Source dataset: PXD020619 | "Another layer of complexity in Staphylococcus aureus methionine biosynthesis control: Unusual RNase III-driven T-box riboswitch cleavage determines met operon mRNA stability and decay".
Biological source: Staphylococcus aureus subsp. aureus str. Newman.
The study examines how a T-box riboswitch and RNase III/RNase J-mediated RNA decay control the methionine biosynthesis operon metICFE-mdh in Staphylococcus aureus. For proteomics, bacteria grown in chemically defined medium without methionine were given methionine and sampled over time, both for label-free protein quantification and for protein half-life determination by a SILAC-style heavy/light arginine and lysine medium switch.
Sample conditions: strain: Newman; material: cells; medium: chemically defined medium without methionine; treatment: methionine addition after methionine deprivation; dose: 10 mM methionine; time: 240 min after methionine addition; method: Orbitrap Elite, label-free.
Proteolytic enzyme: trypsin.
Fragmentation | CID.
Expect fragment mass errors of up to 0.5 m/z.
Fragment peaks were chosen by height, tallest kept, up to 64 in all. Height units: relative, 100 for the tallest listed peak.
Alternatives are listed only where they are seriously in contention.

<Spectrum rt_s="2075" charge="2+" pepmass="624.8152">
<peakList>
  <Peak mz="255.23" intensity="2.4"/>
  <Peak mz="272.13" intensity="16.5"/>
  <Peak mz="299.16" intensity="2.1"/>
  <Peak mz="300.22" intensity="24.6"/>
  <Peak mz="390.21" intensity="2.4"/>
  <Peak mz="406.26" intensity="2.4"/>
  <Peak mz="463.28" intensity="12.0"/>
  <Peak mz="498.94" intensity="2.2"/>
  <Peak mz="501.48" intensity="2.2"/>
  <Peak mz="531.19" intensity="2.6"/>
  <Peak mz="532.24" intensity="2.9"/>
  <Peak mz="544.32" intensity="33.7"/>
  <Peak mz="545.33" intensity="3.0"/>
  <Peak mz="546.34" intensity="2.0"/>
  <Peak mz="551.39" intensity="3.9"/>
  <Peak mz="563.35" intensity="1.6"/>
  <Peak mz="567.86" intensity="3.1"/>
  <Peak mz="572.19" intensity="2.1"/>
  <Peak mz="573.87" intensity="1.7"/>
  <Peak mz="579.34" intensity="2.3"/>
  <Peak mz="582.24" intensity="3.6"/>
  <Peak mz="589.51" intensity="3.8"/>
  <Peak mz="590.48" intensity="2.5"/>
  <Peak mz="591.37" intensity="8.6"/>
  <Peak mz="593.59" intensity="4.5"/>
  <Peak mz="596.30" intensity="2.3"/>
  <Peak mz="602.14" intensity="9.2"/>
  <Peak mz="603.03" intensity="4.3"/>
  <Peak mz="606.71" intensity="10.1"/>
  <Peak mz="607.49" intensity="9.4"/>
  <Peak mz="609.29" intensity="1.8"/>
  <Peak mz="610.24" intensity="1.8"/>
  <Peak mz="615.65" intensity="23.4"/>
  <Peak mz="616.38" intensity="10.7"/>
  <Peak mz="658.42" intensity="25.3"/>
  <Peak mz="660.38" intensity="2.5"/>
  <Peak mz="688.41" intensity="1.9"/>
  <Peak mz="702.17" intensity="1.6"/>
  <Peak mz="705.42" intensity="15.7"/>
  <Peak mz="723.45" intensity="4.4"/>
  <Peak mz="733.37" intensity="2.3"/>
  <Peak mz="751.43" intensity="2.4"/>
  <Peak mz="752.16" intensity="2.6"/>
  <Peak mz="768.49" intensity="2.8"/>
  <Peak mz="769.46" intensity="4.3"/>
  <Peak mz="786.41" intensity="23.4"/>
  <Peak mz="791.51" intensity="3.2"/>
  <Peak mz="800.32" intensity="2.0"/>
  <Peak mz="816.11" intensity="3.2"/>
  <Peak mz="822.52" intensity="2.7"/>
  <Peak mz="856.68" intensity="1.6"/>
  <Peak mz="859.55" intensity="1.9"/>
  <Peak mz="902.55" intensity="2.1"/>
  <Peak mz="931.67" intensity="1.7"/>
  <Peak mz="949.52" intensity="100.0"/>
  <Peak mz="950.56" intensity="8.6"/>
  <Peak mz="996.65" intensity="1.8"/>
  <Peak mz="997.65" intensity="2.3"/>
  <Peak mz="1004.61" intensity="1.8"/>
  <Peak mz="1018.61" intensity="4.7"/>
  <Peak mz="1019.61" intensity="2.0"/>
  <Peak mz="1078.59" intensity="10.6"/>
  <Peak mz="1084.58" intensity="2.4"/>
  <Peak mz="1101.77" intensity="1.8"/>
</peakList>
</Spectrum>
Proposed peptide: [+57.0215]-LEYQNPGGSVK
Confidence: 65%
Could also be: LE[+57.0215]YQNPGGSVK (5%)
Positional isomers that this scan does not fully resolve.
Observed mass: 1247.616 Da
Peak assignments under the best match: 272.13 [a(2)], 300.22 [b(2)], 390.21 [y(4)], 463.28 [b(3)], 544.32 [y(6)], 545.33 [y(6) iso1], 591.37 [b(4)], 615.65 [p-H2O(2+)], 658.42 [y(7)], 705.42 [b(5)], 768.49 [y(8)-H2O], 769.46 [y(8)-NH3], 786.41 [y(8)], 859.55 [b(7)], 949.52 [y(9)], 950.56 [y(9) iso1], 1078.59 [y(10)], 1084.58 [b(10)-H2O]